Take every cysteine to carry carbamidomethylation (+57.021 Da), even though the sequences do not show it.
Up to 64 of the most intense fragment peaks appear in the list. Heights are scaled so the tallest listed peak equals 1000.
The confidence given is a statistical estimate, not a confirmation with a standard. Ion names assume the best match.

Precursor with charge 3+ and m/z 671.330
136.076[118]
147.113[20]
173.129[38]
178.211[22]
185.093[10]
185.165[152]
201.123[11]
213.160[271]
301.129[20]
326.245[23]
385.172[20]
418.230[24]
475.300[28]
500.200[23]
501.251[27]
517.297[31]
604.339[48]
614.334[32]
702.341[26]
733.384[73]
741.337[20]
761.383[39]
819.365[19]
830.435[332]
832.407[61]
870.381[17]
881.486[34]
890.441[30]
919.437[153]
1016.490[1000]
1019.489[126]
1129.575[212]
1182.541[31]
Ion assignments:
y1 +K: 147.11
y4 +ATR: 475.30
y5 +E: 604.34
y6 +E: 733.38
y7 +P: 830.44
b2 +TV: 201.12
b4 +YH: 501.25
b5 +L: 614.33
b7 +FE: 890.44
b8 +E: 1019.49
b9 +Y: 1182.54
a2: 173.13
immonium Y: 136.08
Candidates, best first:
1. TVYHLFEEYPEEATRK, probability 99%
Mods: none; Elemental formula: C92H134N22O29; Theoretical neutral mass: 2010.9687 Da; Share of listed intensity explained: 30%; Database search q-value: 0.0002; Source protein: Uncharacterized protein LOC113500038 isoform X1 (LOC113500038, A0A7E5W797); Taxon: Trichoplusia ni; Residues the ladder does not order: T1-V2, Y3-H4, F6-E7, A13-R15

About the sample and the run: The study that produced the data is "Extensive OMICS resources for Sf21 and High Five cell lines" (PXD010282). The study's record names Spodoptera frugiperda and Trichoplusia ni. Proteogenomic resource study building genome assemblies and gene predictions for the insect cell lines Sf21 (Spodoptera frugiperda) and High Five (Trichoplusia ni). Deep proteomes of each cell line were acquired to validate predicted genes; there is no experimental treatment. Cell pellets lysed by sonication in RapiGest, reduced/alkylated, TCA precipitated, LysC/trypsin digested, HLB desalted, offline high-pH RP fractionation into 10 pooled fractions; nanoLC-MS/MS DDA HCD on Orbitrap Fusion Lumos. The sample: strain: High Five; material: cells; extract: tryptic peptides, high pH reversed-phase prefractionated; method: MaxQuant Andromeda peak list, HCD FTMS. enzyme=trypsin. The software merged each recognised isotope cluster into one peak at charge 1.